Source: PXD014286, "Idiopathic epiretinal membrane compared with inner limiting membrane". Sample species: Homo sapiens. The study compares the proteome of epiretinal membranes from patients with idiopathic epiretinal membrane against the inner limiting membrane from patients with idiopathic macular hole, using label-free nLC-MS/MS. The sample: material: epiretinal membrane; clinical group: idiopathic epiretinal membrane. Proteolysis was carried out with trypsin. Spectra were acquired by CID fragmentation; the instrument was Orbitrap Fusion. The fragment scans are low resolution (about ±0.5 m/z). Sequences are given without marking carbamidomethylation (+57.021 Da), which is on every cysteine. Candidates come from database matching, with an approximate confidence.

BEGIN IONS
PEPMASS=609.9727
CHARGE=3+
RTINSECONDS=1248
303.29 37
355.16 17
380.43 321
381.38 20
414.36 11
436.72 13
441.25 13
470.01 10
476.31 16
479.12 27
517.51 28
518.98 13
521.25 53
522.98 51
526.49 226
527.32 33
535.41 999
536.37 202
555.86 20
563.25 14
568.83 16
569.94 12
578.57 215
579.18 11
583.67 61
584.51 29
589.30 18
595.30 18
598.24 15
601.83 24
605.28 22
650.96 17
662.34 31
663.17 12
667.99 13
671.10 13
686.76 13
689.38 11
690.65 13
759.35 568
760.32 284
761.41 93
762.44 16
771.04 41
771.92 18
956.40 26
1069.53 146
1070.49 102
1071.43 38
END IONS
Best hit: GRP[Oxidation]GTP[Oxidation]GTAEIPGP[Oxidation]P[Oxidation]GFR
Posterior probability: 30%
Close rivals: something unlisted (prob. 70%)
Precursor neutral mass: 1826.896 Da
Fragment annotation:
ion	m/z
y5^2	303.29
y7^2	380.43
b11-H2O^2	526.49
b11^2	535.41
y11-H2O^2	578.57
b12^2	583.67
y5	605.28
y6	662.34
y6 13C	663.17
y7	759.35
y7 13C	760.32
b10	956.40
b11	1069.53
b11 13C	1070.49